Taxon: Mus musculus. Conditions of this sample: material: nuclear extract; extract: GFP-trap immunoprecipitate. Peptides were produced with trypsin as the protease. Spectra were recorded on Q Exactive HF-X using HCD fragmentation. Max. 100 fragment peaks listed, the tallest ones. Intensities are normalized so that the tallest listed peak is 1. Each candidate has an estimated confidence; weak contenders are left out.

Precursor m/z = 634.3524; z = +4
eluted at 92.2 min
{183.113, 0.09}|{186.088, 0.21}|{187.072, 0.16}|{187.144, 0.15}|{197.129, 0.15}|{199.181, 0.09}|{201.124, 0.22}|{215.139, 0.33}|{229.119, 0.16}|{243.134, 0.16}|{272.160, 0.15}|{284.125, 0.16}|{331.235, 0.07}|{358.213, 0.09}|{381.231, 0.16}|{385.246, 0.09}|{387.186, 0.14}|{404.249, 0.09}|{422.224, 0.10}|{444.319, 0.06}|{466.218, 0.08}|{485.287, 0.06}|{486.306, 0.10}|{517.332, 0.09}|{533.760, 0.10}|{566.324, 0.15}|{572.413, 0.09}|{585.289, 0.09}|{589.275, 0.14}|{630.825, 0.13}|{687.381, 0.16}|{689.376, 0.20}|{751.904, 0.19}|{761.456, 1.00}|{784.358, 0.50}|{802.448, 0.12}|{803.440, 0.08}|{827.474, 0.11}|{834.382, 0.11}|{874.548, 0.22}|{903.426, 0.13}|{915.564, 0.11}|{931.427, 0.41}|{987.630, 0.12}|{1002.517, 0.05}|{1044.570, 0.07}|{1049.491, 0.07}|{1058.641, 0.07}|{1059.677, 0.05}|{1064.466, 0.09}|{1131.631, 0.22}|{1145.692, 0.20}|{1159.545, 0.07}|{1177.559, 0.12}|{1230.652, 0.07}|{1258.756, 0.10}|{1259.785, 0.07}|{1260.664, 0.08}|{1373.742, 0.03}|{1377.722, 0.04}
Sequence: LTEPHLDENQVLSALLPFLKEK, very strong
Mass error: +0.5 ppm | Backbone bonds with an ion: 11 of 21 | Protein match: E3 ubiquitin-protein ligase RNF213 (Rnf213, E9Q555) | Position in protein: 1987-2008 | Species: Mus musculus | Residues the ladder does not order: L1-T2, E3-N9, P17-F18, K20-K22
Identified fragments:
y3 404.249
y4 517.332
y6 761.456
y6++ 381.231
y7 874.548
y8 987.630
y9 1058.641
y10 1145.692
y11 1258.756
b2 215.139
b9 1049.491
b10 1177.559
b10++ 589.275
b2-H2O 197.129
b10-H2O 1159.545
a2 187.144
int. LSA 272.160
int. LPF 358.213
int. LSAL 385.246
int. PFLK 486.306